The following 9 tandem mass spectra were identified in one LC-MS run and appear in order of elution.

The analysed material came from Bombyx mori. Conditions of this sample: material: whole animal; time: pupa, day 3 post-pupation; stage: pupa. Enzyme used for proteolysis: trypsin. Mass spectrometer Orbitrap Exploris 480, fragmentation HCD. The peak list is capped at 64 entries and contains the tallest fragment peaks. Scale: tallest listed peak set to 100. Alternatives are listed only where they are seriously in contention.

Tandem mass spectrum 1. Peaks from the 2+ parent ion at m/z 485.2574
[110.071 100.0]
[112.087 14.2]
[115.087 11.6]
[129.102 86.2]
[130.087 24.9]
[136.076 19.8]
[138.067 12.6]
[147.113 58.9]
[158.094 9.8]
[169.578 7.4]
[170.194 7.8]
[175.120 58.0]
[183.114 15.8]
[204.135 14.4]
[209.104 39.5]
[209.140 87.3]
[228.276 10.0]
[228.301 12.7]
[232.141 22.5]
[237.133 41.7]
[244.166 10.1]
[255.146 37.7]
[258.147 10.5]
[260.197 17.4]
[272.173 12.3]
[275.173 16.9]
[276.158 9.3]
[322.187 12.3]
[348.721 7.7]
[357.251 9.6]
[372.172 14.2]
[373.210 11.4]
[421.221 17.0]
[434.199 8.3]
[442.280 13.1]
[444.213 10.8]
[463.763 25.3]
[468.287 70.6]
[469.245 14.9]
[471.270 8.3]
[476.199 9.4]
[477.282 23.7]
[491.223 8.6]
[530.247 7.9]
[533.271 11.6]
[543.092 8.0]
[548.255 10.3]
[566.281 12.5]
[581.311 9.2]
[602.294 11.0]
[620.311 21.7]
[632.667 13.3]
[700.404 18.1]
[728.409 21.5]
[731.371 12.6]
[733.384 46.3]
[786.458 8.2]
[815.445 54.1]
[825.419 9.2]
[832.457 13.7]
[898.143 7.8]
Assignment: HVISGSNAGK [strong, 90%]
Molecular formula: C40H68N14O14; Backbone bonds with an ion: 8 of 9; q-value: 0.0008; Source protein: WD repeat domain 61 (732907, Q1HQ69); Taxon: Bombyx mori; Precursor neutral mass: 968.500 Da
Annotated peaks: 147.113 y1 | 204.135 y2 | 275.173 y3 | 533.271 y6 | 620.311 y7 | 733.384 y8 | 832.457 y9 | 237.133 b2 | 581.311 b6 | 129.102 y1-H2O | 130.087 y1-NH3 | 258.147 y3-NH3 | 602.294 y7-H2O | 815.445 y9-NH3 | 209.140 a2 | 110.071 imm(H)

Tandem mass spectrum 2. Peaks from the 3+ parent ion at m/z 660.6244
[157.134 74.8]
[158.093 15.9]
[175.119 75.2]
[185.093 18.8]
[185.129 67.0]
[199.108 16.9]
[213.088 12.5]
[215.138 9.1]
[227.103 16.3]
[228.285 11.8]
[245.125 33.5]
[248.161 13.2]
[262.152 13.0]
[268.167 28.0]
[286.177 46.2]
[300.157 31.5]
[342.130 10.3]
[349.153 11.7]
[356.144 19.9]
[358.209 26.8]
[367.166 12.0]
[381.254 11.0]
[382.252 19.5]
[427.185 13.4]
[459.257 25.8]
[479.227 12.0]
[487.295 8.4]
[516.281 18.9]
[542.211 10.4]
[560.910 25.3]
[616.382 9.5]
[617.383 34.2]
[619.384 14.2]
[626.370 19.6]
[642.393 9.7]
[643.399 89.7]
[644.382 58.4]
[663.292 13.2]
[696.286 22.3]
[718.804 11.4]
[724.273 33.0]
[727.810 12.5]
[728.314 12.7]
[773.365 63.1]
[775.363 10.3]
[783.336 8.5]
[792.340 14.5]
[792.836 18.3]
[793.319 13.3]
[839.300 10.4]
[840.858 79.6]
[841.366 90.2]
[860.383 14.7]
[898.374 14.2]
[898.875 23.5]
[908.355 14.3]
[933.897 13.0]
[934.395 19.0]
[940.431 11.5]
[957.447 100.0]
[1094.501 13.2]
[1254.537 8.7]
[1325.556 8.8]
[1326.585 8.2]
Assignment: IADPEEAC[Carbamidomethyl]HPSPC[Carbamidomethyl]GPNTK [very strong, 99%]
Molecular formula: C81H126N24O30S2; Backbone bonds with an ion: 14 of 17; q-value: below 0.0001; Source protein: Bm8 interacting protein 2d-4 (100500751, D5MTP5); Taxon: Bombyx mori; Precursor neutral mass: 1978.851 Da
Annotated peaks: 248.161 y2 | 459.257 y4 | 516.281 y5 | 773.365 y7 | 860.383 y8 | 957.447 y9 | 479.227 y9 2+ | 1094.501 y10 | 1254.537 y11 | 1325.556 y12 | 663.292 y12 2+ | 727.810 y13 2+ | 792.340 y14 2+ | 840.858 y15 2+ | 560.910 y15 3+ | 898.374 y16 2+ | 933.897 y17 2+ | 185.129 b2 | 300.157 b3 | 940.431 y9-NH3 | 718.804 y13-H2O 2+ | 783.336 y14-H2O 2+ | 157.134 a2 | 342.130 internal DPE | 356.144 internal PEE | 427.185 internal PEEA | 724.273 internal PEEAC[Carbamidomethyl]H | 728.314 y13 2+ M+1 | 792.836 y14 2+ M+1 | 841.366 y15 2+ M+1 | 898.875 y16 2+ M+1 | 934.395 y17 2+ M+1

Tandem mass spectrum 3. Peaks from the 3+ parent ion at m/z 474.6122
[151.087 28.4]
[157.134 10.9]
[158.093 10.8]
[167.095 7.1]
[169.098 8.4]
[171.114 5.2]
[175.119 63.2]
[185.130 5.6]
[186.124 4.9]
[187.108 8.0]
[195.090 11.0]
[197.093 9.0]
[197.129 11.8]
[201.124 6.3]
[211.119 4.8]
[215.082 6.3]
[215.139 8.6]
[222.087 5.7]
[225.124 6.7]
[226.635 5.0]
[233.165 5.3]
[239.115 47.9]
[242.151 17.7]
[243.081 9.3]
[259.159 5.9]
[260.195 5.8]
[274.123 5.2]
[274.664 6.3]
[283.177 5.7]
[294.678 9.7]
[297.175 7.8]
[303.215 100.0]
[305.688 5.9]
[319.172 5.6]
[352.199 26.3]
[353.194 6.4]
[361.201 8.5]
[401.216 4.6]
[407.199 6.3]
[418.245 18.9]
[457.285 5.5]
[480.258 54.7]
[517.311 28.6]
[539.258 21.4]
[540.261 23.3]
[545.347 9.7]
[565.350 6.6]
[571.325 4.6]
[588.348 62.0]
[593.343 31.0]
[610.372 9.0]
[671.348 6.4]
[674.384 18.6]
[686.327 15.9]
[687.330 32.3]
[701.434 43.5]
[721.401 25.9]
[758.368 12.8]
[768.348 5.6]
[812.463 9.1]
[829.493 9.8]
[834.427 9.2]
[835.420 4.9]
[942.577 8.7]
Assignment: THIQLQLAVDKR [very strong, 99%]
Molecular formula: C62H108N20O18; Backbone bonds with an ion: 10 of 11; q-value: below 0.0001; Source protein: MD-2-related lipid-recognition protein 2 (ML-2, A0A6G7K3Y0); Taxon: Bombyx mori; Precursor neutral mass: 1420.815 Da
Annotated peaks: 175.119 y1 | 303.215 y2 | 418.245 y3 | 517.311 y4 | 259.159 y4 2+ | 588.348 y5 | 294.678 y5 2+ | 701.434 y6 | 829.493 y7 | 942.577 y8 | 239.115 b2 | 352.199 b3 | 480.258 b4 | 593.343 b5 | 297.175 b5 2+ | 721.401 b6 | 361.201 b6 2+ | 158.093 y1-NH3 | 401.216 y3-NH3 | 571.325 y5-NH3 | 812.463 y7-NH3 | 211.119 a2 | 565.350 a5 | 157.134 internal LA-CO | 171.114 internal AV | 185.130 internal LA | 242.151 internal IQ

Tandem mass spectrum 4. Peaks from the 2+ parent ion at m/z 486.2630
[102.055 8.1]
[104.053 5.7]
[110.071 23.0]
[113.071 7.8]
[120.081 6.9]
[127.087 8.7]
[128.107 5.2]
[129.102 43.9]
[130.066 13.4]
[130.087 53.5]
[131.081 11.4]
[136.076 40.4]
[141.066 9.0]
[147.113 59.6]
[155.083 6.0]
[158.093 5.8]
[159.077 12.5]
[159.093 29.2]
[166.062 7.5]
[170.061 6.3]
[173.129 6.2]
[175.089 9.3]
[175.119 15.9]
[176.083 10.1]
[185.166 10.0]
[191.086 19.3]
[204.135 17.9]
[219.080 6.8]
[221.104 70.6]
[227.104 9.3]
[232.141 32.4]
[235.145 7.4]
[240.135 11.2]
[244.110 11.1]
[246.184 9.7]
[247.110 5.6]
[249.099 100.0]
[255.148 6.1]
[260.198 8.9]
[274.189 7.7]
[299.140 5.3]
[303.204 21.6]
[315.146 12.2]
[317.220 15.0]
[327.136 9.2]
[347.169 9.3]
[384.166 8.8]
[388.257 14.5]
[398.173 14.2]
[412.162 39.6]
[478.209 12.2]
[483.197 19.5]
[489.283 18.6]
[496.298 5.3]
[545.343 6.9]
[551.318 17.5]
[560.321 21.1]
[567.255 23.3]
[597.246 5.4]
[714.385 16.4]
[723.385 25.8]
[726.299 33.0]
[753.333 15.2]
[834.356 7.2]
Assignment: GTVYYALGK [very strong, 99%]
Molecular formula: C46H70N10O13; Backbone bonds with an ion: 7 of 8; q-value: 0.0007; Source protein: DnaJ-20 (101737435, H6VTR0); Taxon: Bombyx mori; Precursor neutral mass: 970.511 Da
Annotated peaks: 147.113 y1 | 204.135 y2 | 317.220 y3 | 388.257 y4 | 551.318 y5 | 714.385 y6 | 159.077 b2 | 129.102 y1-H2O | 130.087 y1-NH3 | 141.066 b2-H2O | 240.135 b3-H2O | 131.081 a2 | 398.173 internal YYA | 136.076 imm(Y)

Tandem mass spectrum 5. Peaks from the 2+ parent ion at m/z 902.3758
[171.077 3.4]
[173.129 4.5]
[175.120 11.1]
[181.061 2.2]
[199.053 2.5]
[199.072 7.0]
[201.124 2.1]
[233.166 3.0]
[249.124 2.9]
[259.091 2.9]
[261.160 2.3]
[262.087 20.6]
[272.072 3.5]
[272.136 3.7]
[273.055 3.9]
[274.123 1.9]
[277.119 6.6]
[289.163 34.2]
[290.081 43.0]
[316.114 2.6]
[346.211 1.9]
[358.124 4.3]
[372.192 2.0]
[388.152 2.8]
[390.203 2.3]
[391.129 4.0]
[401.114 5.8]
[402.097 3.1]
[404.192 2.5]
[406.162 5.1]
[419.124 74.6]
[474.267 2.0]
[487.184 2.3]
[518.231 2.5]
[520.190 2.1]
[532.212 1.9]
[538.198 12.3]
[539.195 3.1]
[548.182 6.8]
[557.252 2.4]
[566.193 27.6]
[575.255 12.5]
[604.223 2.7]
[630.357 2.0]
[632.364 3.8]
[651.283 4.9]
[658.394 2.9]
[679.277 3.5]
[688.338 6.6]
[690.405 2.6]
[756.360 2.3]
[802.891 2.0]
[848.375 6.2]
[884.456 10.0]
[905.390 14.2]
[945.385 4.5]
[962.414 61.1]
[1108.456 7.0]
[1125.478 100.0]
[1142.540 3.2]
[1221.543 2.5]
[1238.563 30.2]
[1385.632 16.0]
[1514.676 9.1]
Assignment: C[Carbamidomethyl]EEFIYGGC[Carbamidomethyl]LGNDNR [very strong, 99%]
Molecular formula: C74H110N22O27S2; Backbone bonds with an ion: 13 of 14; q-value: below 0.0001; Source protein: Chymotrypsin inhibitor fb (CI-fb, Q5MBP2); Taxon: Bombyx mori; Precursor neutral mass: 1802.737 Da
Annotated peaks: 175.120 y1 | 289.163 y2 | 404.192 y3 | 518.231 y4 | 575.255 y5 | 688.338 y6 | 848.375 y7 | 905.390 y8 | 962.414 y9 | 1125.478 y10 | 1238.563 y11 | 1385.632 y12 | 1514.676 y13 | 290.081 b2 | 419.124 b3 | 566.193 b4 | 679.277 b5 | 272.136 y2-NH3 | 945.385 y9-NH3 | 1108.456 y10-NH3 | 1221.543 y11-NH3 | 272.072 b2-H2O | 401.114 b3-H2O | 548.182 b4-H2O | 262.087 a2 | 391.129 a3 | 538.198 a4 | 651.283 a5 | 233.166 internal FI-CO | 249.124 internal EF-CO | 261.160 internal FI | 274.123 internal C[Carbamidomethyl]L | 277.119 internal EF | 372.192 internal EFI-H2O | 388.152 internal EEF-H2O | 390.203 internal EFI | 406.162 internal EEF

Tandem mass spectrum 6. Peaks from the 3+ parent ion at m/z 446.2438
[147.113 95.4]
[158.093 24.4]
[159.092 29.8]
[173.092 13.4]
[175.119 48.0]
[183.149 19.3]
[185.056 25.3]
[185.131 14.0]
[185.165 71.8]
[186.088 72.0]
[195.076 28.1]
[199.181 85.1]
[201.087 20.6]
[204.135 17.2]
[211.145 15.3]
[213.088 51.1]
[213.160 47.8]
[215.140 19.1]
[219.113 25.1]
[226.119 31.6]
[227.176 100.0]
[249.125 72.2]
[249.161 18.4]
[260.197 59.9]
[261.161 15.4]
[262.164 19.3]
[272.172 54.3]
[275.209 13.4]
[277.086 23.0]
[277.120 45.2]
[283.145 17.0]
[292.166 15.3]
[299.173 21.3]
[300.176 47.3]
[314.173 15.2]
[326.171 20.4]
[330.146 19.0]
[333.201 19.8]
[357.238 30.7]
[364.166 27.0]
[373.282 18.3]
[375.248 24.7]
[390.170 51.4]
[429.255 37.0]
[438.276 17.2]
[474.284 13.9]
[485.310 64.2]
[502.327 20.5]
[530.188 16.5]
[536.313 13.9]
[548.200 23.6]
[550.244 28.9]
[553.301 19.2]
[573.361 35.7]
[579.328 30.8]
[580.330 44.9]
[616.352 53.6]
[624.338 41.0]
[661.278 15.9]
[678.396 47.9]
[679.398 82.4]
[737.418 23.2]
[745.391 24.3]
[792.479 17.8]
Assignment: M[Oxidation]EIPLLADYKK [strong, 90%]
Molecular formula: C61H101N13O18S; Backbone bonds with an ion: 8 of 10; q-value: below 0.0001; Source protein: thioredoxin-dependent peroxiredoxin (Q1HPQ1); Taxon: Bombyx mori; Precursor neutral mass: 1335.710 Da
Annotated peaks: 147.113 y1 | 275.209 y2 | 438.276 y3 | 553.301 y4 | 624.338 y5 | 737.418 y6 | 474.284 y8 2+ | 277.086 b2 | 390.170 b3 | 213.088 b2-CH4SO | 326.171 b3-CH4SO | 536.313 b5-CH4SO

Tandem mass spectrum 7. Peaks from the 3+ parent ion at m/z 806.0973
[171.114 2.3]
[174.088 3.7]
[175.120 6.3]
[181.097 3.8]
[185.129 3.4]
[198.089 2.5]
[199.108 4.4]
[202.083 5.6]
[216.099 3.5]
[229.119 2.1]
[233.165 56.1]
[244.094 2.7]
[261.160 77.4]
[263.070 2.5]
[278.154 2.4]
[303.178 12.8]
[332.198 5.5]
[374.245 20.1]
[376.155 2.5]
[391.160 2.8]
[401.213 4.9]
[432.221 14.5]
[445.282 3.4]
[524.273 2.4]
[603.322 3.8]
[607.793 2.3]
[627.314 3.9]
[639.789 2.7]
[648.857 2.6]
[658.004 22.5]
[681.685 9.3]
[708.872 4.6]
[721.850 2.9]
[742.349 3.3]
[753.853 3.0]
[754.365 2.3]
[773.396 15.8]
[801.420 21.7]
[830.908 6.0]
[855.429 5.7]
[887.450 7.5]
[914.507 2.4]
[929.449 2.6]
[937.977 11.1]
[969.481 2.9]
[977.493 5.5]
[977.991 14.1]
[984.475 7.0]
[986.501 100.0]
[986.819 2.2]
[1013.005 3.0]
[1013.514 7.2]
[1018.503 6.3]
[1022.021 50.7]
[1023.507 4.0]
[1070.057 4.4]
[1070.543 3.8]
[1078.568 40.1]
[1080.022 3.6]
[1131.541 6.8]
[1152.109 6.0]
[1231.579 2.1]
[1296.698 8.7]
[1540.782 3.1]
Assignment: IFIAPTLDENKRPLNFDEQR [very strong, 99%]
Molecular formula: C108H170N30O33; Backbone bonds with an ion: 12 of 19; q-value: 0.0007; Source protein: tyrosinase (A0A8R2R5Q3); Taxon: Bombyx mori; Precursor neutral mass: 2415.270 Da
Annotated peaks: 175.120 y1 | 303.178 y2 | 432.221 y3 | 1018.503 y8 | 708.872 y11 2+ | 773.396 y12 2+ | 830.908 y13 2+ | 887.450 y14 2+ | 937.977 y15 2+ | 986.501 y16 2+ | 1022.021 y17 2+ | 681.685 y17 3+ | 1078.568 y18 2+ | 261.160 b2 | 374.245 b3 | 445.282 b4 | 977.493 y16-H2O 2+ | 977.991 y16-NH3 2+ | 1013.514 y17-NH3 2+ | 1070.057 y18-NH3 2+ | 233.165 a2 | 171.114 internal PT-CO | 181.097 internal PT-H2O | 185.129 internal IA | 199.108 internal PT | 216.099 internal EN-CO | 229.119 internal LD | 244.094 internal EN | 332.198 internal FIA

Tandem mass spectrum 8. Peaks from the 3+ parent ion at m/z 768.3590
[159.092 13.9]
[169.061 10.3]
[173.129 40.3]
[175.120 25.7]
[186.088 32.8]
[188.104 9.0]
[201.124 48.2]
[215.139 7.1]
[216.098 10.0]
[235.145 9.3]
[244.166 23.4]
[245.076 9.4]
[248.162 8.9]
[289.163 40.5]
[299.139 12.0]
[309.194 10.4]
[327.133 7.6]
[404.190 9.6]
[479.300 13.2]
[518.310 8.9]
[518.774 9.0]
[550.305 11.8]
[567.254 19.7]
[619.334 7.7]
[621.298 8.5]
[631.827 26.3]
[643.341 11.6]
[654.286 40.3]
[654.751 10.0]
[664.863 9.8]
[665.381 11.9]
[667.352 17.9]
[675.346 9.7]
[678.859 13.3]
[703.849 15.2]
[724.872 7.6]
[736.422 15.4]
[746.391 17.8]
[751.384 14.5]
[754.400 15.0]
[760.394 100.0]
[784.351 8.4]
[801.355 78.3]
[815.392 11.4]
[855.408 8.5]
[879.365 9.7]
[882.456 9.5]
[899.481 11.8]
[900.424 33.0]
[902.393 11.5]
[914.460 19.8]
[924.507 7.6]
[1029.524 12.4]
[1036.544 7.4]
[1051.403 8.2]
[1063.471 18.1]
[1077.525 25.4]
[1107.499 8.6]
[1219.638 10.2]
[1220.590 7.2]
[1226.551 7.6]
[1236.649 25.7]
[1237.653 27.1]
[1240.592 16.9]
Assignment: SLADGNKEVYYYVFSYDGGR [very strong, 99%]
Molecular formula: C105H147N25O34; Backbone bonds with an ion: 12 of 19; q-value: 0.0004; Precursor neutral mass: 2302.055 Da
Annotated peaks: 175.120 y1 | 289.163 y3 | 404.190 y4 | 567.254 y5 | 654.286 y6 | 801.355 y7 | 900.424 y8 | 1226.551 y10 | 201.124 b2 | 815.392 b8 | 914.460 b9 | 1077.525 b10 | 1240.592 b11 | 173.129 a2 | 244.166 a3 | 299.139 internal YY-CO | 327.133 internal YY
Further peaks fit a co-eluting peptide: TSQDEAGAAAILTVNLDDEQFQGSAVQHR (4+), giving 754.400 y7 | 882.456 y8 | 902.393 b10 | 1029.524 y9

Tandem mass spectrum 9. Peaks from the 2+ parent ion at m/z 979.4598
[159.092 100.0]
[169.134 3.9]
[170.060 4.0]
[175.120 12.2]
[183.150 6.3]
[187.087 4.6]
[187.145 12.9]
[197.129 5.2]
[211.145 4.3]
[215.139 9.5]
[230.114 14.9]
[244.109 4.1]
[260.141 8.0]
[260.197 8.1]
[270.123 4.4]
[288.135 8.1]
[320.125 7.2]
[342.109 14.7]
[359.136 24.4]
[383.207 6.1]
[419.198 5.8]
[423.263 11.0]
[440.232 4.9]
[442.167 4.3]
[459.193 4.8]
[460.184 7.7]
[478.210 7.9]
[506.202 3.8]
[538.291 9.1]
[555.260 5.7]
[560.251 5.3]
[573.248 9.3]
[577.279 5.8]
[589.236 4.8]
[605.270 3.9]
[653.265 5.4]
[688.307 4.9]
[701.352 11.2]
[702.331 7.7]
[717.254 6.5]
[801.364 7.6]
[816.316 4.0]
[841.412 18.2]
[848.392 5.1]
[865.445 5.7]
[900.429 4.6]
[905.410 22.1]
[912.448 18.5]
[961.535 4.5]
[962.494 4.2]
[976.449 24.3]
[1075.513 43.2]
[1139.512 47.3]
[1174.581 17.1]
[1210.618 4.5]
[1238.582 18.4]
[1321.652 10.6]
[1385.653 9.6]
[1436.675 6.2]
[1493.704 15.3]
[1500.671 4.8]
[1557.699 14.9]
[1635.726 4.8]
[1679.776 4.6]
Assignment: LTWGDFVYAGM[Oxidation]YDYLK [very strong, 99%]
Molecular formula: C94H128N18O26S; Backbone bonds with an ion: 13 of 15; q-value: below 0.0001; Source protein: glutathione transferase (GST sigma, Q5CCJ4); Taxon: Bombyx mori; Precursor neutral mass: 1956.905 Da
Annotated peaks: 260.197 y2 | 423.263 y3 | 538.291 y4 | 701.352 y5 | 848.392 y6 | 905.410 y7 | 976.449 y8 | 1139.512 y9 | 1238.582 y10 | 1385.653 y11 | 1500.671 y12 | 1557.699 y13 | 215.139 b2 | 841.412 y7-CH4SO | 912.448 y8-CH4SO | 1075.513 y9-CH4SO | 1174.581 y10-CH4SO | 1321.652 y11-CH4SO | 1436.675 y12-CH4SO | 1493.704 y13-CH4SO | 1679.776 y14-CH4SO | 197.129 b2-H2O | 383.207 b3-H2O | 440.232 b4-H2O | 555.260 b5-H2O | 702.331 b6-H2O | 187.145 a2 | 244.109 internal WG | 260.141 internal TW-CO | 270.123 internal TW-H2O | 288.135 internal TW | 320.125 internal GDF | 359.136 internal WGD | 419.198 internal GDFV | 460.184 internal TWGD | 506.202 internal WGDF | 159.092 imm(W)